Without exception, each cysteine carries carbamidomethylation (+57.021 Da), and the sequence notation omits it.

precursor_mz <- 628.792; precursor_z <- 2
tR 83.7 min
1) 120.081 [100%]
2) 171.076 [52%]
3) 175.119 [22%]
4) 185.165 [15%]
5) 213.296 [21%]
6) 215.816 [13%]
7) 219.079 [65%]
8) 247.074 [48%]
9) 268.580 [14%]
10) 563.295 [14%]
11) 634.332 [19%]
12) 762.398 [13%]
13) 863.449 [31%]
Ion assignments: {"175.119": "y1", "563.295": "y5", "634.332": "y6", "762.398": "y7", "247.074": "b2", "219.079": "a2", "120.081": "imm(F)"}
Possible peptides:
1. DMFTQASGIMR (99%)
Modified residues: none
Calculated monoisotopic mass: 1255.5689 Da
Bond coverage: 5 of 10
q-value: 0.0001
Measured neutral mass: 1255.569 Da
Residues whose order the peaks leave open: D1-M2, F3-T4, S7-M10

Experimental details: Material from Microbacterium sp. LEw-1055 was analysed. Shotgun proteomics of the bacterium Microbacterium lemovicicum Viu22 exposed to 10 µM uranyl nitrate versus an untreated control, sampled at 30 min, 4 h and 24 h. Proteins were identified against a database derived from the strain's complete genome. The sample: strain: Viu22. The protein sample was treated with trypsin for digestion. The mass spectrometer used for acquisition was Q Exactive HF.